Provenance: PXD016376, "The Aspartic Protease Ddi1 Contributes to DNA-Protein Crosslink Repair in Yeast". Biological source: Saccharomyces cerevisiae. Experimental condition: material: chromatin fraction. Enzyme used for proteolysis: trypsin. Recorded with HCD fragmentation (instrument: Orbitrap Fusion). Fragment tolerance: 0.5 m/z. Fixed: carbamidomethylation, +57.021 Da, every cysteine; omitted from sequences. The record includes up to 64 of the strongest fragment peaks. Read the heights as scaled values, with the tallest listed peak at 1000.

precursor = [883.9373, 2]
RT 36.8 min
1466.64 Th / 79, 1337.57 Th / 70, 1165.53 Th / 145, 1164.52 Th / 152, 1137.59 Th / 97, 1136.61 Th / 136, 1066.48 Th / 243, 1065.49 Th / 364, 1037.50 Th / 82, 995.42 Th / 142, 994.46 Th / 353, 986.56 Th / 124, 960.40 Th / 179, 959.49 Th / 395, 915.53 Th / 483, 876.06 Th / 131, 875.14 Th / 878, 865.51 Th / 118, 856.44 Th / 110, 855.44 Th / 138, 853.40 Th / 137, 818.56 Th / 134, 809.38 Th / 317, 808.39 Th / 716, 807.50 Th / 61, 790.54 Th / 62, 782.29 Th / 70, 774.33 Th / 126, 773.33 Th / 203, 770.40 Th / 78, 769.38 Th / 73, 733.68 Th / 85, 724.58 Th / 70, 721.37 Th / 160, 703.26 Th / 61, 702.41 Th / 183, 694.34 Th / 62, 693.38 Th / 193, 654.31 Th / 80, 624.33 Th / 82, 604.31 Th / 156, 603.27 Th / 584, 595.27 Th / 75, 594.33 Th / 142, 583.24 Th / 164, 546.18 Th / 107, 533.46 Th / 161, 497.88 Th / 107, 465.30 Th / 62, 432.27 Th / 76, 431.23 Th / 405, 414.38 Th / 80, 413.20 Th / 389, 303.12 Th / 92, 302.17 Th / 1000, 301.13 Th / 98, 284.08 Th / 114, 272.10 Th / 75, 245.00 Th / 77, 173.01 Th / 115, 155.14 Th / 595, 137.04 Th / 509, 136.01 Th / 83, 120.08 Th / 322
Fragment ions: 155.14 is y1, 302.17 is y2, 431.23 is y3, 546.18 is y4, 603.27 is y5, 702.41 is y6, 773.33 is y7, 959.49 is y9, 465.30 is b4, 594.33 is b5, 693.38 is b6, 808.39 is b7, 865.51 is b8, 994.46 is b9, 497.88 is b9++, 1065.49 is b10, 533.46 is b10++, 1164.52 is b11, 137.04 is y1-H2O, 284.08 is y2-H2O, 413.20 is y3-H2O, 790.54 is b7-H2O, 1037.50 is a10, 1136.61 is a11, 875.14 is precursor-H2O++, 120.08 is immonium F, 414.38 is y3-H2O isotope, 432.27 is y3 isotope, 604.31 is y5 isotope, 694.34 is b6 isotope, 703.26 is y6 isotope, 774.33 is y7 isotope, 809.38 is b7 isotope, 960.40 is y9 isotope, 995.42 is b9 isotope, 1066.48 is b10 isotope
Suggested sequence: R(+10.01)IGQEVDGEAVGDEFK(+8.01)
Confidence in the match: 0.99
Theoretical neutral mass: 1765.8602 Da | Error: -0.1 ppm | Matched intensity: 75% | Bonds covered: 12 of 15 | Organism: Saccharomyces cerevisiae | Order not shown by the fragments: R1-Q4